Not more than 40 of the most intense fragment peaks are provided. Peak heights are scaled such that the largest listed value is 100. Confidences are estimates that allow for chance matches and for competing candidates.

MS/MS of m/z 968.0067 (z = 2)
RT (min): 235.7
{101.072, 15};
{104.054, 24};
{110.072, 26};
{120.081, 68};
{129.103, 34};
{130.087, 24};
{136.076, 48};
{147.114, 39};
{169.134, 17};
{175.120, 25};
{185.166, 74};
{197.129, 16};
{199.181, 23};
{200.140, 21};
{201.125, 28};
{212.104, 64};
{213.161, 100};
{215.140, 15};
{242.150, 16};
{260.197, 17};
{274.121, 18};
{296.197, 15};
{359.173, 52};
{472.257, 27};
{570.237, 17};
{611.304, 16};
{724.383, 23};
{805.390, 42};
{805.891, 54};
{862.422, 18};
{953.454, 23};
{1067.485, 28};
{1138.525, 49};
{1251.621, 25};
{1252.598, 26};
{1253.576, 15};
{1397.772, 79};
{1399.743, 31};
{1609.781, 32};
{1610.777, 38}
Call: VILPNFLANGGDGFQ(deam)MIK
Assignment confidence: highly likely, 95%
Other possibilities: nothing close
Modified residues: deamidation on Q15; Molecular formula: C89H139N21O25S; Calculated mass: 1933.9972 Da; Precursor mass error: +0.9 ppm; Share of listed intensity explained: 63%; Cleavages seen: 9 of 17; Taxon: Homo sapiens; Residues whose order the peaks leave open: V1-I2, P4-F6, G10-D12, G13-M16
Ions assigned: 104.054 = imm. M; 120.081 = imm. F; 129.103 = y1-H2O+; 130.087 = y1-NH3+; 147.114 = y1+; 185.166 = a2+; 212.104 = int PN; 213.161 = b2+; 260.197 = y2+; 359.173 = int PNF; 472.257 = int LPNF; 724.383 = y6+; 805.390 = y15++; 805.891 = y15++ M+1; 953.454 = y9+; 1067.485 = y10+; 1138.525 = y11+; 1251.621 = y12+; 1609.781 = y15+; 1610.777 = y15+ M+1

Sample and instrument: Taxonomy: Homo sapiens. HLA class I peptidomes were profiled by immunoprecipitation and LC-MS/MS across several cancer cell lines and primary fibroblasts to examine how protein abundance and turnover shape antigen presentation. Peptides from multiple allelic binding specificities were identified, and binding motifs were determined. Recorded for this sample: material: cells; extract: HLA class I bound peptides (immunoprecipitation); fraction: SCX fraction 2. The spectra were recorded with HCD fragmentation.